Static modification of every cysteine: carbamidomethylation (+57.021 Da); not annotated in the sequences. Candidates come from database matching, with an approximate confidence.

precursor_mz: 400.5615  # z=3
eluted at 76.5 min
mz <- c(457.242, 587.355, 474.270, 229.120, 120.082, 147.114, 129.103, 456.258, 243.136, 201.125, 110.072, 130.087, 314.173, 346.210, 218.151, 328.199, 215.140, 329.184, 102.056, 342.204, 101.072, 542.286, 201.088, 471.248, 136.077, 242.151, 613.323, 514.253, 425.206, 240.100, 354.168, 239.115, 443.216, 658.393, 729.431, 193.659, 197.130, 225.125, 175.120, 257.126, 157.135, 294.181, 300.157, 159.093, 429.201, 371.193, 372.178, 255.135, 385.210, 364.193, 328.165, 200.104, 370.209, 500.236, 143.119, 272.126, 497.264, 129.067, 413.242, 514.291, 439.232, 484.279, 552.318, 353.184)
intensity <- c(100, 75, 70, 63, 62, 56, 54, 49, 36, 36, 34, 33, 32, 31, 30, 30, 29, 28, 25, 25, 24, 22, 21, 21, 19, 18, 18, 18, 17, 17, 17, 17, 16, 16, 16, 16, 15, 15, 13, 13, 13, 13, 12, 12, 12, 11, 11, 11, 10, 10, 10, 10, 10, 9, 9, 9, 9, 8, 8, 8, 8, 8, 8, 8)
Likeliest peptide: VELEAALQQAK
Assignment confidence: 99%
Close rivals: none
Mods: none; Calculated mass: 1198.6558 Da; Share of listed intensity explained: 74%; Protein: Keratin, type II cytoskeletal 4 (KRT4, P19013); Species: Homo sapiens; Observed mass: 1198.663 Da; Order taken from the database: V1-E2
What each peak is:
457.242	y4-17
587.355	y5
474.270	y4
229.120	b2
147.114	y1
129.103	y1-18
456.258	y4-18
243.136	EL internal
201.125	a2
130.087	y1-17
314.173	LEA internal
346.210	y3
218.151	y2
328.199	y3-18
215.140	EL-28 internal
329.184	y3-17
102.056	imm E
342.204	b3
101.072	imm Q
542.286	b5
201.088	EA internal
471.248	b4
242.151	LQ internal
613.323	b6
354.168	ELE-18 internal
443.216	ELEA internal
658.393	y6
729.431	y7
225.125	EL-18 internal
257.126	QQ internal
294.181	y5^2+
372.178	ELE internal
385.210	LEAA internal
328.165	QQA internal
200.104	QA internal
370.209	LQQ internal
272.126	EAA internal
514.291	a5

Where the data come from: Organism: Homo sapiens. Sample details: material: saliva; clinical group: healthy; fraction: 7. The digesting enzyme was trypsin. Fragmentation mode: HCD.